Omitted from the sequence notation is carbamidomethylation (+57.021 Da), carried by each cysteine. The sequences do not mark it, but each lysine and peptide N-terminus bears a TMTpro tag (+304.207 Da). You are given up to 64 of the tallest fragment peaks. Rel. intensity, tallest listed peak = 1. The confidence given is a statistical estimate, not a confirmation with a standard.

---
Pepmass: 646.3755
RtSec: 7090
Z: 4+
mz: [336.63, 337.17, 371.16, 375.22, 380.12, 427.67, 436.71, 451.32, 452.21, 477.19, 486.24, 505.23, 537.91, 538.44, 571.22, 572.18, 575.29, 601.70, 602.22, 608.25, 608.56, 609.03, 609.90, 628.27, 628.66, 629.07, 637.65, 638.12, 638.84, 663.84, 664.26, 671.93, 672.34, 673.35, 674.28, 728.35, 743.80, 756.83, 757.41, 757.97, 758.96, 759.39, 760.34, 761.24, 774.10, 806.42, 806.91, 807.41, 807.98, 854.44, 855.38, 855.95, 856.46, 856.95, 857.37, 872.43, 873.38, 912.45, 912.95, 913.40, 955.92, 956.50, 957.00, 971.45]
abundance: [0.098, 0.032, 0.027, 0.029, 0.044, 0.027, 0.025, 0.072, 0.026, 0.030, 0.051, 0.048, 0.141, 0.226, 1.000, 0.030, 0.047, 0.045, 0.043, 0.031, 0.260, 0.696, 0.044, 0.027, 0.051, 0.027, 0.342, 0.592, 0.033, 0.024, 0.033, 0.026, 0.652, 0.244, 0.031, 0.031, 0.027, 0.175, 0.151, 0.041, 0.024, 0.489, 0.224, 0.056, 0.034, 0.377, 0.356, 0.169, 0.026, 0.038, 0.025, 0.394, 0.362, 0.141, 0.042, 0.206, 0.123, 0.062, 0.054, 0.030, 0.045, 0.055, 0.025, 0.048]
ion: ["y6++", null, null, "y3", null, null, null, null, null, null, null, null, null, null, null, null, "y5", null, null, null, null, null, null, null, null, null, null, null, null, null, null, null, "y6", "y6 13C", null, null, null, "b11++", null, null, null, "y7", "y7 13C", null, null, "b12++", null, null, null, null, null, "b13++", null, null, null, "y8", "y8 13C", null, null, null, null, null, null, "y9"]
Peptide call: LLSRPQDVLEGVVLSPSLEAR (99%)
Mods: only the fixed ones
Calculated monoisotopic mass: 2581.4764 Da
Share of listed intensity explained: 35%
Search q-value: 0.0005

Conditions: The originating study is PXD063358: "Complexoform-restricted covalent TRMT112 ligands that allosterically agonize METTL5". Sample species: Homo sapiens. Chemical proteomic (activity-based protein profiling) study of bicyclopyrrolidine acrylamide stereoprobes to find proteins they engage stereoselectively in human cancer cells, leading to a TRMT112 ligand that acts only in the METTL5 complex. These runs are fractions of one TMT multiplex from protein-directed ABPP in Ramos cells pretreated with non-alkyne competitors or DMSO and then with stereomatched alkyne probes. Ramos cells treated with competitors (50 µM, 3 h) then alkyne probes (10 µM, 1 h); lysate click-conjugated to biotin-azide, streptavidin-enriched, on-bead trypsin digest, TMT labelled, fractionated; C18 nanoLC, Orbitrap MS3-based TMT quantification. Conditions of this sample: strain: Ramos; material: cells; extract: streptavidin enrichment of probe-labelled proteins (protein-directed ABPP); method: TMT multiplex, MS3, Orbitrap; multiplexed conditions: DMSO or competitors FWG-1A, FWG-1B, FWG-2A, FWG-2B (50 µM, 3 h) followed by alkyne probes FWG-3A, FWG-3B, FWG-4A, FWG-4B (10 µM, 1 h); fraction: 09. Proteins were proteolysed with trypsin. Fragmentation by CID. Fragments were measured at unit resolution, so match them within 0.5 m/z.